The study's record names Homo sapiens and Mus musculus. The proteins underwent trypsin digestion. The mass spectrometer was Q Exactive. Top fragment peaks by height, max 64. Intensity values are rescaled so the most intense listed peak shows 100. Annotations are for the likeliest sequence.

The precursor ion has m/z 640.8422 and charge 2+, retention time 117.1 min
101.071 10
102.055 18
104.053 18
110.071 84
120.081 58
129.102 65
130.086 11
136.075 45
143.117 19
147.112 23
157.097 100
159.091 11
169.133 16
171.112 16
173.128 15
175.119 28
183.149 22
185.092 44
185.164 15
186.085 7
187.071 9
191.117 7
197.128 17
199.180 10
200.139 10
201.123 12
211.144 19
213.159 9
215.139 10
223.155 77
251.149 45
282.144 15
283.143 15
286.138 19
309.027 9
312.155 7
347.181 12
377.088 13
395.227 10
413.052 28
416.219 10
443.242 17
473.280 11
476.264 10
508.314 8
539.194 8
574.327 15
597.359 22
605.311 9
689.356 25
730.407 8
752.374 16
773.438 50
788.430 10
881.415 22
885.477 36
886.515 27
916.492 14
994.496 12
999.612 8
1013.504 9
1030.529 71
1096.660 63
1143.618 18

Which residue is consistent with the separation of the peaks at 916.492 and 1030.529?
A difference of 114.037 is observed; it matches asparagine (N), residue mass 114.043.

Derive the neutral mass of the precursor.
By the relation M = (m/z − 1.00728) × 2, M is 1279.670 Da.

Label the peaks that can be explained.
102.055: immonium E
110.071: immonium H
159.091: immonium W
175.119: y1
223.155: a2
251.149: b2
347.181: b3-H2O
730.407: y6
916.492: y7
1013.504: y8-NH3
1030.529: y8
1143.618: y9

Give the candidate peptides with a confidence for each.
HINWEELLAR
Reliability: 99%
Probable second peptide in the scan: SPPILPTLDSLK [z=2] - y1 147.112, b2 185.092, b3 282.144, b4 395.227, b5 508.314, y7 773.438, y9 999.612, y10 1096.660